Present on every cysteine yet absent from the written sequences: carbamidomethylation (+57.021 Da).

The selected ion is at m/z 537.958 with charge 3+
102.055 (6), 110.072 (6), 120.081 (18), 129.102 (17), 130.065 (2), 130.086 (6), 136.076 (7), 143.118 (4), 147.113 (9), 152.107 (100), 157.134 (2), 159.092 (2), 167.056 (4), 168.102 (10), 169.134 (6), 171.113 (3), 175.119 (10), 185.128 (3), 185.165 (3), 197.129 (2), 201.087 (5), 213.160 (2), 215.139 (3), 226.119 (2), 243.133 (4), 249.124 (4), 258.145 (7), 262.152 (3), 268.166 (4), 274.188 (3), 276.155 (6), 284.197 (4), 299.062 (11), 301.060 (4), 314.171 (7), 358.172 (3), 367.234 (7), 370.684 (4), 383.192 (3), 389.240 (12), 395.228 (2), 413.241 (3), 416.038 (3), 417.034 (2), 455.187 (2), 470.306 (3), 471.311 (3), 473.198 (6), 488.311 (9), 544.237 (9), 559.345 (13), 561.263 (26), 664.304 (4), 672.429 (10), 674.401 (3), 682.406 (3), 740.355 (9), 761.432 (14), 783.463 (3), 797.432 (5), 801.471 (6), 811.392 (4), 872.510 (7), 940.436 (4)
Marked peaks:
ion	m/z
y1 +K	147.113
y2 +E	276.155
y3 +L	389.240
y4 +V	488.311
y5 +A	559.345
y6 +L	672.429
y7 +E	801.471
y8 +A	872.510
b4	358.172
b5 +D	473.198
b6 +A	544.237
b7 +K(+68.03)	740.355
b7(2+)	370.684
b8 +A	811.392
b9 +E	940.436
y1-H2O	129.102
y1-NH3	130.086
y2-H2O	258.145
y7-H2O	783.463
b5-H2O	455.187
int(LAV)	284.197
int(AEL)	314.171
int(DAK(+68.03))	383.192
int(ELAV)	413.241
immonium E	102.055
Ranking:
#1 GGDKDAK(+68.03)AELAVLEK	0.99
Mods: crotonylation on K7
Monoisotopic mass: 1610.8516 Da
Intensity explained: 36%
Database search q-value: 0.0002
Observed mass: 1610.852 Da

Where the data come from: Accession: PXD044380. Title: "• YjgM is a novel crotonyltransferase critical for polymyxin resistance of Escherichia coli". Sample: Escherichia coli. The sample: material: whole-cell protein; genotype: wild type; extract: crotonyl-lysine peptide enrichment. Protease used: trypsin. Acquisition: HCD on Q Exactive.